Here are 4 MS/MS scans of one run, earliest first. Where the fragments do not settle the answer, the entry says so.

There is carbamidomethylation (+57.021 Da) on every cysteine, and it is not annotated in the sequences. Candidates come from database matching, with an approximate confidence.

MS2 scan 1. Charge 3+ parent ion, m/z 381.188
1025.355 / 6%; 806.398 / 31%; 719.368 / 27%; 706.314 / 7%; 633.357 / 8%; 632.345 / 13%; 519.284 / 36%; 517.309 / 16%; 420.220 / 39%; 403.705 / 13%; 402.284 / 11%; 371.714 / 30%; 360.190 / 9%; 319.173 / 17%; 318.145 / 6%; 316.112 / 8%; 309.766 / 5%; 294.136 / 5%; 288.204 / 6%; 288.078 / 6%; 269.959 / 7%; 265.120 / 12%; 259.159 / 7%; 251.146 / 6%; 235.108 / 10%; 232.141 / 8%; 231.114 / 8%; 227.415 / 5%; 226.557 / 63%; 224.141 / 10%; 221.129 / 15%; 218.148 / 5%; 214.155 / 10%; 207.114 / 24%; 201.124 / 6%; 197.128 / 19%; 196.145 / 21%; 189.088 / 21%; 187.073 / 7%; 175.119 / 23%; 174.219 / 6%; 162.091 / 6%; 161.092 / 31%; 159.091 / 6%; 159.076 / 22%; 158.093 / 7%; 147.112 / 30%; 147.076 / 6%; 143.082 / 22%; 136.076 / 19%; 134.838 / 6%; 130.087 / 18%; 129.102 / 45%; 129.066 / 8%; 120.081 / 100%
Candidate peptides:
#1 STFSSDDRVK (99%)
Explained intensity: 41%
Bond coverage: 7 of 9
Source protein: Phospholipase A-2-activating protein (FOMPIDRAFT_1038034, S8E0D1)
Protein positions: 807-816
Peaks accounted for:
* 120.081 = imm F
* 129.102 = y1-H2O
* 130.087 = y1-NH3
* 147.112 = y1
* 161.092 = a2
* 189.088 = b2
* 259.159 = y4 2+
* 318.145 = b3-H2O
* 360.190 = y6 2+
* 402.284 = y3
* 403.705 = y7 2+
* 517.309 = y4
* 632.345 = y5
* 719.368 = y6
* 806.398 = y7

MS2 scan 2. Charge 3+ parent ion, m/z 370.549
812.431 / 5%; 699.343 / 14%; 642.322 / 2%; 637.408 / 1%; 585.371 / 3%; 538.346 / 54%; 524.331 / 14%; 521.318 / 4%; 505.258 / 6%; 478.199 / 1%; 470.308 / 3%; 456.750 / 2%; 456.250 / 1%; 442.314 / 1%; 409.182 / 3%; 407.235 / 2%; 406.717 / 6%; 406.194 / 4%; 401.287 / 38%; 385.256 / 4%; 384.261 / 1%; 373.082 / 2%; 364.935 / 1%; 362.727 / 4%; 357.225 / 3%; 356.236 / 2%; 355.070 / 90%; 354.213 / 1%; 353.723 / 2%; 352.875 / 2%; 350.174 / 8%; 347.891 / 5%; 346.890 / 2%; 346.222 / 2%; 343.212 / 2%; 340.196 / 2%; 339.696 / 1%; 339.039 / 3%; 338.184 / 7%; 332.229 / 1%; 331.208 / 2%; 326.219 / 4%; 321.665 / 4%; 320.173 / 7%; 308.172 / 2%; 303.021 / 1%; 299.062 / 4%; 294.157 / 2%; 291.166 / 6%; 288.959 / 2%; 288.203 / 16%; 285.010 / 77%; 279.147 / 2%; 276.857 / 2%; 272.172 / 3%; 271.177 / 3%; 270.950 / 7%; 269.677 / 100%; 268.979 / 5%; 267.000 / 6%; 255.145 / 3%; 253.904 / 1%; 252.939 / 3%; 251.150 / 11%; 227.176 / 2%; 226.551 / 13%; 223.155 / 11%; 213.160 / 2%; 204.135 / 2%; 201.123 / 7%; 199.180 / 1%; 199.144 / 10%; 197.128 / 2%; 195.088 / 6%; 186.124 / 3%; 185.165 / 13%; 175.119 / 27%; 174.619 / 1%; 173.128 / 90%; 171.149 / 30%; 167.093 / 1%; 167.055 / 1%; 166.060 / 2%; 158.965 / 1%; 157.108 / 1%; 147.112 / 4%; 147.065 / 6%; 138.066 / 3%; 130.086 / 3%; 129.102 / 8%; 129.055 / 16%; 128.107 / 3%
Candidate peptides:
#1 VVVIGHVDSGK (90%)
Explained intensity: 14%
Bond coverage: 9 of 10
Peaks accounted for:
* 129.102 = y1-H2O
* 130.086 = y1-NH3
* 147.112 = y1
* 171.149 = a2
* 186.124 = y2-H2O
* 195.088 = y4-NH3 2+
* 199.144 = b2
* 204.135 = y2
* 291.166 = y3
* 321.665 = y6 2+
* 350.174 = y7 2+
* 406.194 = y4
* 406.717 = y8 2+
* 456.250 = y9 2+
* 505.258 = y5
* 642.322 = y6
* 699.343 = y7
* 812.431 = y8

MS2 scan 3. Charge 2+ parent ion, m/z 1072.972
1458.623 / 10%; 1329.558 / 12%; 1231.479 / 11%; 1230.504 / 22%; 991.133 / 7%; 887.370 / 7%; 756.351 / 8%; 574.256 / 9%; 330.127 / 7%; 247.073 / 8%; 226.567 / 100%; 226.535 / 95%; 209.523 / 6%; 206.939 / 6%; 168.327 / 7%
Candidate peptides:
#1 IDVDMLEVGN[Deamidated]GNMTYDETK (70%)
#2 IDVDMLEVGNGN[Deamidated]MTYDETK (15%)
#3 another sequence or form (15%)
Same sequence; the site is what is uncertain.
Source protein: Alpha-galactosidase (FOMPIDRAFT_88957, S8EGN5)
Protein positions: 221-239
Peaks accounted for (top candidate):
* 574.256 = b5
* 756.351 = y6
* 887.370 = y7
* 1230.504 = y11
* 1329.558 = y12
* 1458.623 = y13

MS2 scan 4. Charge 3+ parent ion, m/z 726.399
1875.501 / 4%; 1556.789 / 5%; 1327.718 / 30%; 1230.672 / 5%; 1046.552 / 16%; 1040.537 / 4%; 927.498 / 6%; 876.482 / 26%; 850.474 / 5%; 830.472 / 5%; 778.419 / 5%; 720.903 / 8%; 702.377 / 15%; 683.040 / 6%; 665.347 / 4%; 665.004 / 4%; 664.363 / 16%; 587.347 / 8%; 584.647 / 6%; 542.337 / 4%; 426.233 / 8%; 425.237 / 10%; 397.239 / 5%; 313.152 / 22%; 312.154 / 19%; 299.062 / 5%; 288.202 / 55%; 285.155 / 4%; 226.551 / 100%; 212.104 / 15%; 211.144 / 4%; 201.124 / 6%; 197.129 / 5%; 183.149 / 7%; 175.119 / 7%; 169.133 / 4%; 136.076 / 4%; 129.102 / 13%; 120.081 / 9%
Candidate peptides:
#1 LPNTPVDLPALSEKDIADLR (99%)
Explained intensity: 62%
Bond coverage: 12 of 19
Source protein: Pyruvate kinase (FOMPIDRAFT_87594, S8EID1)
Protein positions: 205-224
Peaks accounted for:
* 169.133 = internal PV-CO
* 175.119 = y1
* 183.149 = a2
* 197.129 = internal PV
* 201.124 = internal LS
* 211.144 = b2
* 212.104 = internal PN
* 288.202 = y2
* 312.154 = internal PVD
* 313.152 = internal PNT
* 425.237 = internal PVDL
* 426.233 = b4
* 587.347 = y5
* 664.363 = y12 2+
* 702.377 = y6
* 720.903 = y13 2+
* 778.419 = y14 2+
* 830.472 = y7
* 850.474 = b8
* 876.482 = y16 2+
* 1046.552 = y9
* 1230.672 = y11
* 1327.718 = y12

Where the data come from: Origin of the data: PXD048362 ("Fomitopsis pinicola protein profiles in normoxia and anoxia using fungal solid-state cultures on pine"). Species: Fomitopsis pinicola. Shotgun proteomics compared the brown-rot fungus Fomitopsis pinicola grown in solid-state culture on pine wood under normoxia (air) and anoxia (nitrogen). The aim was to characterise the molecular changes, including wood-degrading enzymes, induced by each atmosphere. The digesting enzyme was trypsin. Measurements were performed with Orbitrap Exploris 480 as the instrument.